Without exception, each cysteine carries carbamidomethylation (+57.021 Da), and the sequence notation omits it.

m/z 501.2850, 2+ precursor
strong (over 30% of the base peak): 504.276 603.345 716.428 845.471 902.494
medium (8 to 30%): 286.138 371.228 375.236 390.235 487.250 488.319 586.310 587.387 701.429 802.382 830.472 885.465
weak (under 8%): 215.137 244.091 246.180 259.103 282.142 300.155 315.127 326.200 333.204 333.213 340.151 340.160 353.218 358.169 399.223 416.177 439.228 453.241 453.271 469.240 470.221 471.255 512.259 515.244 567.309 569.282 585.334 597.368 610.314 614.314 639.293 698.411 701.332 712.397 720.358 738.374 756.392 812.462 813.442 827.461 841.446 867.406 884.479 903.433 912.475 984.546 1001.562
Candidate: VGEIVNGSVK (prob. 99%)
Chemical formula: C43H76N12O15 | Calculated mass: 1000.5553 Da | Matched intensity: 66% | Bond coverage: 8 of 9 | Protein: Transcription termination/antitermination protein NusA (nusA, A0A0H3C3M7) | Organism: Caulobacter vibrioides | Precursor neutral mass: 1000.555 Da
What each peak is: 246.180 (y2); 259.103 (internal NGS); 282.142 (internal GEI-H2O); 286.138 (b3); 300.155 (internal GEI); 333.213 (y3); 358.169 (internal VNGS); 371.228 (a4); 390.235 (y4); 399.223 (b4); 487.250 (y5-NH3); 504.276 (y5); 585.334 (y6-H2O); 603.345 (y6); 716.428 (y7); 738.374 (b8-H2O); 756.392 (b8); 827.461 (y8-H2O); 845.471 (y8); 884.479 (y9-H2O); 885.465 (y9-NH3); 902.494 (y9); 1001.562 (p)
Further peaks fit a co-eluting peptide: TAENVIVTR (2+), giving 375.236 (y3); 416.177 (b4); 488.319 (y4); 515.244 (b5); 587.387 (y5); 701.429 (y6); 830.472 (y7)

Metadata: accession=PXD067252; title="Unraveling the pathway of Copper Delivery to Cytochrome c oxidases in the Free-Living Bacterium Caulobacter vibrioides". Species sampled: Caulobacter vibrioides NA1000. Conditions of this sample: strain: NA1000; material: whole cells. Enzymatic digestion was performed using trypsin. The mass spectrometer used for acquisition was timsTOF Pro.